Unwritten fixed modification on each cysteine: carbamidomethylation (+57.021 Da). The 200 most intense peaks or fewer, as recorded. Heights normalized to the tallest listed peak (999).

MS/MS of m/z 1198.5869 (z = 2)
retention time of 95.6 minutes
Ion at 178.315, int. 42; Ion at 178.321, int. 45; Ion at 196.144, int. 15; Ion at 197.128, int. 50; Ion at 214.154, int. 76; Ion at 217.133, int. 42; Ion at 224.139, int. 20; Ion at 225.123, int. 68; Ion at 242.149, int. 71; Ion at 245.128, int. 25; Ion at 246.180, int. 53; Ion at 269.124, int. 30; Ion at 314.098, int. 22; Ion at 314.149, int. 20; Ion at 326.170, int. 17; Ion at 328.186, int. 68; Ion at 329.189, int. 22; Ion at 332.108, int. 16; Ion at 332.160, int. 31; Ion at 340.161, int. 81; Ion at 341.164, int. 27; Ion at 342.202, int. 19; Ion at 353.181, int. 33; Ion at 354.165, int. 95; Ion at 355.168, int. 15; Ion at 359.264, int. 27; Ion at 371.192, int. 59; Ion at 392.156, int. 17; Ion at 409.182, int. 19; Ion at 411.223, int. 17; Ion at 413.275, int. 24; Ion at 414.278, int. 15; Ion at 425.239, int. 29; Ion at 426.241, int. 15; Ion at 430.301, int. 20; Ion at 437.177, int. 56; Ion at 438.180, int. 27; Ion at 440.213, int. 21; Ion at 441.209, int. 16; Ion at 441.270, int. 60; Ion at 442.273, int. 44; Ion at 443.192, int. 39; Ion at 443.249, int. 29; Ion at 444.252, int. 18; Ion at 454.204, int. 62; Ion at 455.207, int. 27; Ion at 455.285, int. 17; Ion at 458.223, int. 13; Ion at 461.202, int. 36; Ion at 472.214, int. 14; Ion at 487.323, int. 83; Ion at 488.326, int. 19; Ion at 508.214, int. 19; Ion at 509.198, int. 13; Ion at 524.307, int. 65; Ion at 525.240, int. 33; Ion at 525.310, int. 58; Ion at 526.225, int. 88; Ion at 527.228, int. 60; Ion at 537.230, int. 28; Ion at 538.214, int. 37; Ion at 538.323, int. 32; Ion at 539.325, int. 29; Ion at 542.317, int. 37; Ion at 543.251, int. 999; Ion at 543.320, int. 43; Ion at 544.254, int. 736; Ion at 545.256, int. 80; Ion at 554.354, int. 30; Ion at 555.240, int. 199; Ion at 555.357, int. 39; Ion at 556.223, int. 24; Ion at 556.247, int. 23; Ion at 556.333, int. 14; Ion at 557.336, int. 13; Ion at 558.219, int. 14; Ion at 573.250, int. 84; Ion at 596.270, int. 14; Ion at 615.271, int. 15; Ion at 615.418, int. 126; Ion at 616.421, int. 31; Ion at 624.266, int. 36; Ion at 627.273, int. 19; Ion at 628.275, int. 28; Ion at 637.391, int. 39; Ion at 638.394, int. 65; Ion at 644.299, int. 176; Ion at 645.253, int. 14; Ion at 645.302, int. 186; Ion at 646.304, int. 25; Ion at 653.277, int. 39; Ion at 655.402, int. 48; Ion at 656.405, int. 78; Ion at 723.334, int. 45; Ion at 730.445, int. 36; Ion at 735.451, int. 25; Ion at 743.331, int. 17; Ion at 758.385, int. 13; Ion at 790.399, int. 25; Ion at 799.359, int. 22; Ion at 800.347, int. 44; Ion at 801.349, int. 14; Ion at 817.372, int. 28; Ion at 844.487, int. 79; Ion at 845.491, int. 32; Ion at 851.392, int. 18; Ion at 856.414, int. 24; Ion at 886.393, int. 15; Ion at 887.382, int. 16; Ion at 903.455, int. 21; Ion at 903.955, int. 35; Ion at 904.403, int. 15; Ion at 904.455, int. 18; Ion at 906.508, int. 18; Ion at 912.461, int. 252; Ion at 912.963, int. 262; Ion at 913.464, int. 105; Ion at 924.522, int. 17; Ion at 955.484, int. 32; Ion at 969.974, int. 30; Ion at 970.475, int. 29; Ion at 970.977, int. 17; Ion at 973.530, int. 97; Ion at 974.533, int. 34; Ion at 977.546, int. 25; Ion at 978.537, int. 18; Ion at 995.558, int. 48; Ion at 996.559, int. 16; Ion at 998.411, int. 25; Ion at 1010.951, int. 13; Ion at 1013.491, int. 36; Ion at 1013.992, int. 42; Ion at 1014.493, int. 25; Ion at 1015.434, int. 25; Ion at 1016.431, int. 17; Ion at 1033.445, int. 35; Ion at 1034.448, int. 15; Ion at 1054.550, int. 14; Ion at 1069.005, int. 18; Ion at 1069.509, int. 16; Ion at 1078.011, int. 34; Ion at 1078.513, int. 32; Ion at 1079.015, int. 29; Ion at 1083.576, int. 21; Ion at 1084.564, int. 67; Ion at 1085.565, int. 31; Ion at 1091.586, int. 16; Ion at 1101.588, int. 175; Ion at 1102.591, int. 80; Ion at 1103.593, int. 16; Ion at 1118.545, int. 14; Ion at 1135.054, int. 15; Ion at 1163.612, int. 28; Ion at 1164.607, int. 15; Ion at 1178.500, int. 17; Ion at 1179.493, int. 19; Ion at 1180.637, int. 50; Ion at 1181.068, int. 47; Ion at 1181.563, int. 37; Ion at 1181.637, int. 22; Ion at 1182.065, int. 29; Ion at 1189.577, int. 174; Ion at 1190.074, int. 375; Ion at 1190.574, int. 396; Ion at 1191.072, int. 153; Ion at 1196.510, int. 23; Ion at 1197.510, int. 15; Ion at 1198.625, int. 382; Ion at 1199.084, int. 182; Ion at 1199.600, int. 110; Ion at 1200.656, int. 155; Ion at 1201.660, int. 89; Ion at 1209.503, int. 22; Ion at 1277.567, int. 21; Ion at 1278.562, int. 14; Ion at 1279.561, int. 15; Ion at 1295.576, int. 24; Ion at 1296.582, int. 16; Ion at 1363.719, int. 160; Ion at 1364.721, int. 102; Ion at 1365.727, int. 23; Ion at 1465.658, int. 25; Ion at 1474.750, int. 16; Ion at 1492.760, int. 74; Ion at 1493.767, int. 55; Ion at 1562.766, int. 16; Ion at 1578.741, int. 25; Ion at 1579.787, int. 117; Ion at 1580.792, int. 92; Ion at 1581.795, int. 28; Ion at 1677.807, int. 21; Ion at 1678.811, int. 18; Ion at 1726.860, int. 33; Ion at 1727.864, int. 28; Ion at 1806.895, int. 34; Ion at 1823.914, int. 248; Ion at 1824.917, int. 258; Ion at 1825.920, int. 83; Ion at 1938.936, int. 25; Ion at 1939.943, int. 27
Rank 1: QLESDPFSEYVQENDKGAIVK (almost certain, 99%)
PTMs: none; Elemental formula: C105H162N26O38; Share of listed intensity explained: 54%
Explained peaks: 1190.57: precursor-NH3^2+ iso1 | 1190.07: precursor-NH3^2+ | 912.96: y16^2+ iso1 | 1824.92: y16 iso1 | 912.46: y16^2+ | 1823.91: y16 | 555.24: b5-H2O | 1101.59: y10 | 1189.58: precursor-H2O^2+ | 1363.72: y12 | 1200.66: y11 | 1191.07: precursor-NH3^2+ iso2 | 615.42: y6 | 1579.79: y14 | 913.46: y16^2+ iso2 | 1364.72: y12 iso1 | 973.53: y9 | 354.17: b3-NH3 | 1580.79: y14 iso1 | 1201.66: y11 iso1 | 573.25: b5 | 487.32: y5 | 1825.92: y16 iso2 | 1102.59: y10 iso1 | 545.26: a5 | 844.49: y8 | 214.15: a2 | 1492.76: y13 | 242.15: b2 | 225.12: b2-NH3 | 1084.56: y10-NH3 | 371.19: b3 | 1493.77: y13 iso1 | 246.18: y2 | 723.33: int PFSEYV | 800.35: b7-NH3 | 1013.99: y18^2+ iso1 | 217.13: int PF-CO | 653.28: b6-NH3 | 1013.49: y18^2+ | 624.27: int PFSEY | 730.45: y7 | 461.20: int PFSE | 1033.45: b9 | 903.96: y16-NH3^2+ | 1078.01: y19^2+ | 1806.90: y16-NH3 | 974.53: y9 iso1 | 1726.86: y15 | 353.18: b3-H2O | 845.49: y8 iso1 | 1078.51: y19^2+ iso1 | 332.16: int PFS | 616.42: y6 iso1 | 1085.57: y10-NH3 iso1 | 969.97: y17^2+ | 970.48: y17^2+ iso1 | 1079.02: y19^2+ iso2 | 1581.80: y14 iso2 | 817.37: b7 | 1727.86: y15 iso1 | 359.26: y3 | 1939.94: y17 iso1 | 790.40: y14^2+ | 1015.43: b9-H2O | 245.13: int PF | 1938.94: y17 | 1014.49: y18^2+ iso2 | 556.22: b5-NH3 | 413.28: y4-NH3 | 1295.58: b11 | 1196.51: b10 | 1365.73: y12 iso2 | 556.25: b5-H2O iso1 | 799.36: b7-H2O | 314.10: int ESD-H2O | 1277.57: b11-H2O | 903.46: y16-H2O^2+ | 1083.58: y10-H2O | 440.21: b4-H2O | 224.14: b2-H2O | 430.30: y4 | 314.15: int PFS-H2O | 488.33: y5 iso1 | 1179.49: b10-NH3 | 904.46: y16-NH3^2+ iso1 | 1069.01: y19-H2O^2+ | 1016.43: b9-H2O iso1 | 1178.50: b10-H2O | 970.98: y17^2+ iso2 | 332.11: int ESD | 1296.58: b11 iso1 | 887.38: b8-NH3 | 1103.59: y10 iso2 | 1069.51: y19-H2O^2+ iso1 | 1474.75: y13-H2O | 1562.77: y14-NH3 | 904.40: b8 | 1034.45: b9 iso1 | 886.39: b8-H2O | 355.17: b3-NH3 iso1 | 1279.56: b11-H2O iso2 | 1197.51: b10 iso1 | 1278.56: b11-H2O iso1 | 801.35: b7-NH3 iso1 | 458.22: b4

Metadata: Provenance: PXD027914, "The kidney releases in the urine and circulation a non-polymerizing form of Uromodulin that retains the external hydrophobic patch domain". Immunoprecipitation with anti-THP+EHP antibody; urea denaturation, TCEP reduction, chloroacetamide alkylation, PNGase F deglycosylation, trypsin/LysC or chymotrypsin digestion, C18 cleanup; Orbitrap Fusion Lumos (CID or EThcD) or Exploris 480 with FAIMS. The sample: organism: Homo sapiens; method: Orbitrap Fusion Lumos, trypsin digest, EThcD. For digestion, trypsin was used. Which fragmentation method? HCD.